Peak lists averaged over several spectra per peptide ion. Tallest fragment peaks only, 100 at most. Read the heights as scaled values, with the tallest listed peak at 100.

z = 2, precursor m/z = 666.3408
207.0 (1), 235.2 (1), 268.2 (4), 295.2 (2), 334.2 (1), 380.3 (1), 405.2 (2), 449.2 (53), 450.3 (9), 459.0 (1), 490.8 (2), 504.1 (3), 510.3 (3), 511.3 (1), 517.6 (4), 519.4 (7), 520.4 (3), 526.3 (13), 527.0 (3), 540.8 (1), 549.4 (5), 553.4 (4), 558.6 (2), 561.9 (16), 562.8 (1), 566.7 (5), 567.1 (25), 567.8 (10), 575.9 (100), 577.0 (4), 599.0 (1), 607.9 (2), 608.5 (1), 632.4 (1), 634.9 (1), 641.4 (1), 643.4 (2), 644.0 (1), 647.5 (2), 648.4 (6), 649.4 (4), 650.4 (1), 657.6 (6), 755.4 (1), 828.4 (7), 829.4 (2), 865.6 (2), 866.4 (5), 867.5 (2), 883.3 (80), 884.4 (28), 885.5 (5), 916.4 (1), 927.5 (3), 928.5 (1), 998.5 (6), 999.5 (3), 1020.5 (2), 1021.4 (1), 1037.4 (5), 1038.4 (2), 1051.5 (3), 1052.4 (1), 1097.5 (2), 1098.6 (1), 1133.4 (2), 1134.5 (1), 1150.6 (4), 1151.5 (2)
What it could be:
* SFVAVHNQPGLY	99%
Modifications: none | Monoisotopic mass: 1330.6670 Da | Cleavages seen: 7 of 11 | Taxon: Escherichia coli
Ion assignments: 575.9 (b11++); 883.3 (b8); 449.2 (y4); 884.4 (b8 13C); 450.3 (y4 13C); 828.4 (y7); 998.5 (y9); 866.4 (b8-NH3); 1037.4 (b10); 549.4 (y10++); 1150.6 (b11); 927.5 (y8); 999.5 (y9 13C); 504.1 (b5); 867.5 (b8-NH3 13C); 1038.4 (b10 13C); 829.4 (y7 13C); 1151.5 (b11 13C); 928.5 (y8 13C)

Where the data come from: Biological source: Escherichia coli. These are CID spectra. The fragment scans are low resolution (about ±0.5 m/z).